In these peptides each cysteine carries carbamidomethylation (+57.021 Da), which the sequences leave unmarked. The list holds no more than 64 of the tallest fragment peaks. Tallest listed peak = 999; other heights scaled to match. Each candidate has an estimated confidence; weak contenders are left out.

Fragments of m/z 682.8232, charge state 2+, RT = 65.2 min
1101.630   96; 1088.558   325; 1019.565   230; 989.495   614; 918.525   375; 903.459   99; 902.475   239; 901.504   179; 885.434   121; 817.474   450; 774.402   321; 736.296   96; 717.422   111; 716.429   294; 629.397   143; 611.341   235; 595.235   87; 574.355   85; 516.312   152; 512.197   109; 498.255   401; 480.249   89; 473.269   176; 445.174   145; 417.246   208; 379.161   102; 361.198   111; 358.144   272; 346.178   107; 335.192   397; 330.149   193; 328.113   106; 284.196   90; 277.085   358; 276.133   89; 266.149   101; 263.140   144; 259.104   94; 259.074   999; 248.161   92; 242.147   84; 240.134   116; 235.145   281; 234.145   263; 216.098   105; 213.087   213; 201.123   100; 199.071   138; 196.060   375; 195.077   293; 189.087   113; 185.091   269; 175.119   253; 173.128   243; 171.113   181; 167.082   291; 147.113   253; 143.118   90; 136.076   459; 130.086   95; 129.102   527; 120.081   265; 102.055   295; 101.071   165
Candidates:
1. EM(ox)VSQYLYTSK: confident
Mass error: -0.8 ppm
Share of listed intensity explained: 49%
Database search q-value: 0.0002
Source protein: Protein diaphanous homolog 1 (DIAPH1, O60610)
What each peak is:
1101.630   96 = unassigned; 1088.558   325 = y9; 1019.565   230 = unassigned; 989.495   614 = y8; 918.525   375 = unassigned; 903.459   99 = unassigned; 902.475   239 = unassigned; 901.504   179 = unassigned; 885.434   121 = y7-17; 817.474   450 = unassigned; 774.402   321 = y6; 736.296   96 = b6-18; 717.422   111 = unassigned; 716.429   294 = unassigned; 629.397   143 = unassigned; 611.341   235 = y5; 595.235   87 = unassigned; 574.355   85 = unassigned; 516.312   152 = unassigned; 512.197   109 = unassigned; 498.255   401 = y4; 480.249   89 = y4-18; 473.269   176 = unassigned; 445.174   145 = b4-18; 417.246   208 = unassigned; 379.161   102 = internal-SQY; 361.198   111 = unassigned; 358.144   272 = b3-18; 346.178   107 = unassigned; 335.192   397 = y3; 330.149   193 = unassigned; 328.113   106 = unassigned; 284.196   90 = unassigned; 277.085   358 = b2; 276.133   89 = unassigned; 266.149   101 = unassigned; 263.140   144 = unassigned; 259.104   94 = unassigned; 259.074   999 = b2-18; 248.161   92 = unassigned; 242.147   84 = unassigned; 240.134   116 = unassigned; 235.145   281 = unassigned; 234.145   263 = y2; 216.098   105 = internal-SQ; 213.087   213 = b2-64; 201.123   100 = unassigned; 199.071   138 = unassigned; 196.060   375 = unassigned; 195.077   293 = unassigned; 189.087   113 = internal-TS; 185.091   269 = unassigned; 175.119   253 = unassigned; 173.128   243 = unassigned; 171.113   181 = unassigned; 167.082   291 = unassigned; 147.113   253 = y1; 143.118   90 = unassigned; 136.076   459 = imm(Y); 130.086   95 = y1-17; 129.102   527 = y1-18; 120.081   265 = unassigned; 102.055   295 = a1; 101.071   165 = imm(Q)

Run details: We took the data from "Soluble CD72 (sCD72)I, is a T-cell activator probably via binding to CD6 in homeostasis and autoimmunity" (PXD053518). Sample from Homo sapiens. Sample conditions: material: activated CD4+ T cells; clinical group: healthy; extract: anti-V5 immunoprecipitation, in-gel tryptic digest. Digestion: trypsin. Recorded with HCD fragmentation (instrument: Q Exactive HF).